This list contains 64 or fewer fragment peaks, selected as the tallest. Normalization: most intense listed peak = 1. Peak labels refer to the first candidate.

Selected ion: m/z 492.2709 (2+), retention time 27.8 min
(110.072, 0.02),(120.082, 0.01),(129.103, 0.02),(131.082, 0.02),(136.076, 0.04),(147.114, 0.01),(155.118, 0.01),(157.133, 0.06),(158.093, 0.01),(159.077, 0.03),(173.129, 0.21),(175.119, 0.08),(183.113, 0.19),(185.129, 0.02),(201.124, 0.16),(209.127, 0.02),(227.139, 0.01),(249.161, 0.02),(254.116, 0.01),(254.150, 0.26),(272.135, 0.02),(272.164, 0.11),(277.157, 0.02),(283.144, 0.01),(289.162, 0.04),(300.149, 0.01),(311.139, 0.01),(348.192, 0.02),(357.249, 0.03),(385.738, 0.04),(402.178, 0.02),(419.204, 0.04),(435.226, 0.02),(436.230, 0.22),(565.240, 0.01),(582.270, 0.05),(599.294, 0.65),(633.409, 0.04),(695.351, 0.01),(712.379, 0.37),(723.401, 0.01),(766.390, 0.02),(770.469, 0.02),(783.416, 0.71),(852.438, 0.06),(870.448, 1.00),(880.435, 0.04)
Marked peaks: 870.448 (y(7)), 783.416 (y(6)), 599.294 (y(4)), 712.379 (y(5)), 254.150 (b(3)-H2O), 436.230 (y(3)), 173.129 (a(2)), 183.113 (b(2)-H2O), 201.124 (b(2)), 272.164 (b(3)), 175.119 (y(1)), 852.438 (y(7)-H2O), 157.133 (internal AL-CO), 582.270 (y(4)-NH3), 136.076 (imm(Y)), 289.162 (y(2)), 419.204 (y(3)-NH3), 159.077 (internal SA), 185.129 (internal AL), 435.226 (internal SALY), 131.082 (internal SA-CO), 249.161 (internal LY-CO), 766.390 (y(6)-NH3), 348.192 (internal ALY), 272.135 (y(2)-NH3), 277.157 (internal LY), 120.082 (imm(F)), 283.144 (internal YF-CO), 300.149 (y(4)^2+), 695.351 (y(5)-NH3), 158.093 (y(1)-NH3), 311.139 (internal YF)
Proposed peptide: ISALYFNR, almost certain, 99%
Molecular formula: C46H70N12O12
Theoretical neutral mass: 982.5236 Da
Mass error: +3.7 ppm
Share of listed intensity explained: 94%
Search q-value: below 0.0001
Species: Cellulophaga lytica
Measured neutral mass: 982.527 Da

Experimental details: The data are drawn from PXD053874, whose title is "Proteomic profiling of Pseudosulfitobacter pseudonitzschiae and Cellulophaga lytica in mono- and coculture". Organisms in this study: Cellulophaga lytica and Pseudosulfitobacter pseudonitzschiae. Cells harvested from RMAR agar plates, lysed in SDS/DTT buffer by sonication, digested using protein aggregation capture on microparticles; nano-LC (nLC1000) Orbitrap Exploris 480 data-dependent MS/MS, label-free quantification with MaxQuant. Conditions of this sample: material: cells from agar colonies; medium: RMAR agar (1.2% agar). The protease used was trypsin. Acquisition: HCD on Orbitrap Exploris 480.